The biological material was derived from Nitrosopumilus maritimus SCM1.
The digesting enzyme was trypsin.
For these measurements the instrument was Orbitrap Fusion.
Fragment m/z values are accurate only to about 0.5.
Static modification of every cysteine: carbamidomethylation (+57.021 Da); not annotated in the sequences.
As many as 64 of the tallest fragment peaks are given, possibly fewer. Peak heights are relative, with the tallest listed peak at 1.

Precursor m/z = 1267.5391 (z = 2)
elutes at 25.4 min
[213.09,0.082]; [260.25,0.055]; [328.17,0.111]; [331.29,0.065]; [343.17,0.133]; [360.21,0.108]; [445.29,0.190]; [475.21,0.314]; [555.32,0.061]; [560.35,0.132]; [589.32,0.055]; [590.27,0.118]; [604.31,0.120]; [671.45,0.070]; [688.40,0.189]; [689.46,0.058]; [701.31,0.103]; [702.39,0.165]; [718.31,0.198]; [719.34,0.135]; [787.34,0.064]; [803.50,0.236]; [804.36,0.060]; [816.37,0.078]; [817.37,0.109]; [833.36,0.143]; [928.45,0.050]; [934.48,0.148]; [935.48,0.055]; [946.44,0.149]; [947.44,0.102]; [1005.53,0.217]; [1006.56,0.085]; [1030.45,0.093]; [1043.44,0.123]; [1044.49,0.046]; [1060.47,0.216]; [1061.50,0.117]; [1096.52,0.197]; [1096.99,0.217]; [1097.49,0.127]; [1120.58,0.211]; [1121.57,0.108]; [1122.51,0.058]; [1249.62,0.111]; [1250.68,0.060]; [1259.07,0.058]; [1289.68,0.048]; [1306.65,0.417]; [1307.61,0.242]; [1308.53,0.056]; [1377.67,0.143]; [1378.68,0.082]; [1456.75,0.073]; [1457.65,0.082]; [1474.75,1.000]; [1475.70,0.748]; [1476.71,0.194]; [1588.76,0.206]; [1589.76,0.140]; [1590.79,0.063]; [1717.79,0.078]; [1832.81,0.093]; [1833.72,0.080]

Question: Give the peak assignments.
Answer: 260.25 -> y2 | 331.29 -> y3 | 343.17 -> b3 | 445.29 -> y4 | 555.32 -> b5 | 560.35 -> y5 | 671.45 -> y6-NH3 | 688.40 -> y6 | 702.39 -> b6 | 803.50 -> y7 | 804.36 -> y7 iso1 | 817.37 -> b7 | 928.45 -> b8-H2O | 934.48 -> y8 | 935.48 -> y8 iso1 | 946.44 -> b8 | 947.44 -> b8 iso1 | 1005.53 -> y9 | 1006.56 -> y9 iso1 | 1043.44 -> b9-NH3 | 1044.49 -> b9-NH3 iso1 | 1060.47 -> b9 | 1061.50 -> b9 iso1 | 1096.52 -> y20 2+ | 1120.58 -> y10 | 1121.57 -> y10 iso1 | 1249.62 -> y11 | 1250.68 -> y11 iso1 | 1289.68 -> y12-NH3 | 1306.65 -> y12 | 1307.61 -> y12 iso1 | 1377.67 -> y13 | 1378.68 -> y13 iso1 | 1456.75 -> y14-H2O | 1457.65 -> y14-NH3 | 1474.75 -> y14 | 1475.70 -> y14 iso1 | 1588.76 -> y15 | 1589.76 -> y15 iso1 | 1717.79 -> y16 | 1832.81 -> y17 | 1833.72 -> y17 iso1

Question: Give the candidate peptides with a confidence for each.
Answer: INDPDFDENPAGEDAMDQDNALK - secure, 99%

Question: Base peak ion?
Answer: The peak at m/z 1474.75 comes from y14, that is, the last 14 residues (PAGEDAMDQDNALK), charge 1+.